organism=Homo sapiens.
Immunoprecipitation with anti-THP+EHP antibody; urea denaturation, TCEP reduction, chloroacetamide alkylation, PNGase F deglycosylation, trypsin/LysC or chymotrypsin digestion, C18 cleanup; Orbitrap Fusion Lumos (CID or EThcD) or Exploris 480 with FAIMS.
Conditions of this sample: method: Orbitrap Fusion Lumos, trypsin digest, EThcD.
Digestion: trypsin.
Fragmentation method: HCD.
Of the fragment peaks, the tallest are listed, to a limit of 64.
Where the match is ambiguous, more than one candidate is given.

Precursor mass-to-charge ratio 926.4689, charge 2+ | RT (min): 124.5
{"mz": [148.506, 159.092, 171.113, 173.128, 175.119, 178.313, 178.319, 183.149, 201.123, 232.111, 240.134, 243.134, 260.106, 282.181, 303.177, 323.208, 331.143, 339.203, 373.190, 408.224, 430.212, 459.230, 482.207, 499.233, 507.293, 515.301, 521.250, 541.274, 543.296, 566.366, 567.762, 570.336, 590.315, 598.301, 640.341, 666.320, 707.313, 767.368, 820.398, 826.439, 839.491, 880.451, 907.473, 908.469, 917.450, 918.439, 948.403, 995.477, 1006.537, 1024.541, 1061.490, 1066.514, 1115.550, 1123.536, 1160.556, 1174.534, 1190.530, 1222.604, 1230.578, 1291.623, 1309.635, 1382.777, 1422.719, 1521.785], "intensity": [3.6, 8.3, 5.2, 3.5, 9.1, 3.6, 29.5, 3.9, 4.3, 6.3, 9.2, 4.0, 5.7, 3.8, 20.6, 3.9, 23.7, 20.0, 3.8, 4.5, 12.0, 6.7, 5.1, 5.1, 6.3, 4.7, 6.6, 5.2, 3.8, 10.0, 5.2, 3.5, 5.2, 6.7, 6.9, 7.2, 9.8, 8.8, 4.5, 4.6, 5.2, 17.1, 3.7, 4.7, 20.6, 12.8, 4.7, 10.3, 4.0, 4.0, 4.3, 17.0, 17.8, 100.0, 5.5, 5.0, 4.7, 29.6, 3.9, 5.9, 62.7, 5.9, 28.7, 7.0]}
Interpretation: GLC[Carbamidomethyl]VLSVGAN[Deamidated]LTTFDGAR
Confidence: 99%
Modified residues: carbamidomethylation on C3 and deamidation on N10; Formula: C79H130N22O27S; Precursor mass error: +1.9 ppm; Share of listed intensity explained: 58%; Cleavages seen: 13 of 17; Protein match: IgGFc-binding protein (FCGBP, Q9Y6R7); Species: Homo sapiens; Residues the ladder does not order: G1-L2, T13-D15, G16-A17
Assignments:
mz,ion
171.113,b2
173.128,internal LS-CO
175.119,y1
201.123,internal LS
232.111,internal C[Carbamidomethyl]V-CO
260.106,internal C[Carbamidomethyl]V
303.177,y3
331.143,b3
373.190,internal LC[Carbamidomethyl]V
430.212,b4
515.301,a5
543.296,b5
666.320,y6
767.368,y7
880.451,y8
995.477,y9
1066.514,y10
1123.536,y11
1222.604,y12
1291.623,y13-H2O
1309.635,y13
1422.719,y14
1521.785,y15